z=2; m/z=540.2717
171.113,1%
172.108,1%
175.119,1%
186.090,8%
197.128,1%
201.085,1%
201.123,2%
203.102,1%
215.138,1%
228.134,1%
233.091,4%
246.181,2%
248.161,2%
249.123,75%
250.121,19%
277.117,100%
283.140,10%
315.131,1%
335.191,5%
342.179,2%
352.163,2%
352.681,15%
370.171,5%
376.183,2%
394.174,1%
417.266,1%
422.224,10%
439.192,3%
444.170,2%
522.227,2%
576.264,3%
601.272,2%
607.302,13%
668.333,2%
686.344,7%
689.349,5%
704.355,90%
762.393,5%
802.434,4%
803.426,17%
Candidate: FEVPGQSSTK - 0.99
Mods: none
Theoretical neutral mass: 1078.5295 Da
Precursor error: -0.6 ppm
Intensity explained: 82%
Cleavages seen: 6 of 9
Measured neutral mass: 1078.529 Da
Peak labels: internal VP at 197.128; y2 at 248.161; a2 at 249.123; b2 at 277.117; internal PGQ at 283.140; y3 at 335.191; y7++ at 352.681; internal PGQS at 370.171; b3 at 376.183; y4 at 422.224; y6 at 607.302; y7-H2O at 686.344; y7 at 704.355; y8 at 803.426

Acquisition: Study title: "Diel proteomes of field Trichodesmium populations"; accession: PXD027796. The sample: organism: Trichodesmium; material: colonies of mixed morphology; setting: open ocean surface, subtropical Atlantic; extract: SDS protein extract, tryptic digest. Peptides were generated by digestion with trypsin. Source instrument: Q Exactive HF.